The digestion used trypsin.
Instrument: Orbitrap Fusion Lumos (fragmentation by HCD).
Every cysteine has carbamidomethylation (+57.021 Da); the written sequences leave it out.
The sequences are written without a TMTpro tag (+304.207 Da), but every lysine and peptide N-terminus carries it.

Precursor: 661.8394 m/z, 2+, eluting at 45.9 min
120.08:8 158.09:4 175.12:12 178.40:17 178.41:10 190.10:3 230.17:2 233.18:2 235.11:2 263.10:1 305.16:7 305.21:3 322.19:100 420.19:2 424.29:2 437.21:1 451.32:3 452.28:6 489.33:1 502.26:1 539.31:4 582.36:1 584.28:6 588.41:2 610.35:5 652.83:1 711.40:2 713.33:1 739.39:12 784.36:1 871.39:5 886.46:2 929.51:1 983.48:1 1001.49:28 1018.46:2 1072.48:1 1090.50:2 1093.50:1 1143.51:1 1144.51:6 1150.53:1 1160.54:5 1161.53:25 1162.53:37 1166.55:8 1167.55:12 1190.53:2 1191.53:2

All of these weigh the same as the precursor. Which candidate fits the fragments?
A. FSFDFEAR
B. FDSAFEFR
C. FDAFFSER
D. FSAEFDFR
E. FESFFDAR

FSAEFDFR, choice D. The matched b and y ions number 5 for A, 5 for B, 3 for C, 13 for D and 3 for E.

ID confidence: very strong
Fragment annotation: 120.08 [imm F], 158.09 [y1-NH3], 175.12 [y1], 235.11 [int FD-CO], 263.10 [int FD], 305.16 [y2-NH3], 305.21 [tag ion], 322.19 [y2], 420.19 [y3-NH3], 424.29 [a1], 437.21 [y3], 452.28 [b1], 539.31 [b2], 582.36 [a3], 584.28 [y4], 610.35 [b3], 652.83 [prec-H2O²⁺], 711.40 [a4], 713.33 [y5], 739.39 [b4], 784.36 [y6], 871.39 [y7], 886.46 [b5], 983.48 [b6-H2O], 1001.49 [b6]